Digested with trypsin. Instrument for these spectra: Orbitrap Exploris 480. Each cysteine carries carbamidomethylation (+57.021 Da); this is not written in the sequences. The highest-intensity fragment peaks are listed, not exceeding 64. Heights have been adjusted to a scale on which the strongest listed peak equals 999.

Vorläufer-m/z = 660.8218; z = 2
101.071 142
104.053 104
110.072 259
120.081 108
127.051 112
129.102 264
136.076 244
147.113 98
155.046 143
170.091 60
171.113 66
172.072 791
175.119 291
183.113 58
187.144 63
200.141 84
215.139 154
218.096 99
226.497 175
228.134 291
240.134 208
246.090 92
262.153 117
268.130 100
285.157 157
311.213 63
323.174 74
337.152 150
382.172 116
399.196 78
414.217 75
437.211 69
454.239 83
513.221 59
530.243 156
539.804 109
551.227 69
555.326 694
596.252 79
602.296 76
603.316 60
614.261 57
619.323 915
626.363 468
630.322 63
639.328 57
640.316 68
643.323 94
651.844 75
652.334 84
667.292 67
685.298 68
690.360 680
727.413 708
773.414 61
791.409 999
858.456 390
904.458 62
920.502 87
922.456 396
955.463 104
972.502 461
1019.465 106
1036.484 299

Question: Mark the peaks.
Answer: y_1 +R (175.119), y_2 +S (262.153), y_5 +PIM(+15.99) (619.323), y_6 +A (690.360), y_7 +T (791.409), y_8 +M (922.456), y_9 +N (1036.484), b_2 +GN (172.072), b_3 +L (285.157), b_4 +N (399.196), b_5 +M (530.243), y_5-CH4SO (555.326), y_5-NH3 (602.296), y_6-CH4SO (626.363), y_7-CH4SO (727.413), y_8-CH4SO (858.456), y_9-NH3 (1019.465), b_2-NH3 (155.046), b_3-NH3 (268.130), b_4-NH3 (382.172), b_5-NH3 (513.221), b_6-NH3 (614.261), b_7-NH3 (685.298), NL-CO internal (200.141), NM-CO internal (218.096), NL internal (228.134), NM internal (246.090), imm(M) (104.053)

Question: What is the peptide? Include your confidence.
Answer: {"GNLNMTAPIM(+15.99)SR": 0.99}

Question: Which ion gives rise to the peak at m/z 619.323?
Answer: At m/z 619.323: y_5, corresponding to the last 5 residues (PIMSR), charge 1+.

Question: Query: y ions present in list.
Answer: y1, y2, y5, y6, y7, y8 and y9.

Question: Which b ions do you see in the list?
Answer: b2, b3, b4 and b5.

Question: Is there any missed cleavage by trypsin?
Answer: There are none.